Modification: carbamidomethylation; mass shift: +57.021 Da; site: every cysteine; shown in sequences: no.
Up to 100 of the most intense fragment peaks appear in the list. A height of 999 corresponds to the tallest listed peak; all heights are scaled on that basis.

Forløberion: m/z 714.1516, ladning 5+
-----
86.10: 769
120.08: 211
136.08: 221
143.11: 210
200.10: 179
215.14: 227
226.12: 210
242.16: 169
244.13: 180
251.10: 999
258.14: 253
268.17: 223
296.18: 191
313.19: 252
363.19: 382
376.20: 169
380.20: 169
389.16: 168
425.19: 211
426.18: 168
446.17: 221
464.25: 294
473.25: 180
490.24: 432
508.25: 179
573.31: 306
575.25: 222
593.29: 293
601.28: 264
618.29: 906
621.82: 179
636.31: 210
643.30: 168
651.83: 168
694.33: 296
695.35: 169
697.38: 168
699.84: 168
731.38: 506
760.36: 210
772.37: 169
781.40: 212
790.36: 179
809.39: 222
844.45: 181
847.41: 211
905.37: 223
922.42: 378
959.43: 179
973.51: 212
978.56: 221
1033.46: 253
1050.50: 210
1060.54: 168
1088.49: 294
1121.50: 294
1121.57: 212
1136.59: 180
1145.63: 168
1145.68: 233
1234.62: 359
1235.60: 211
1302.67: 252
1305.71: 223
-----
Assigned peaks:
* 363.19 = y3
* 694.33 = y6
* 922.42 = y8
* 1121.50 = y10
* 215.14 = b2
* 1302.67 = b12
* 651.83 = b12^2
* 760.36 = b14^2
* 790.36 = y7-18
* 905.37 = y8-17
* 959.43 = y17-17^2
* 268.17 = b3-18
* 313.19 = int. LQA
* 446.17 = int. GCLD
* 86.10 = immonium L/I
Putative peptide: ITAVDKTEDSLEGCLDCLLQALAQNNTETSEK
Conf.: 60%
Precursor neutral mass: 3565.722 Da

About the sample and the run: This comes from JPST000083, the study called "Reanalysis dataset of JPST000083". Source organism: Homo sapiens. Proteolysis: trypsin. The measurements were made on TripleTOF 5600.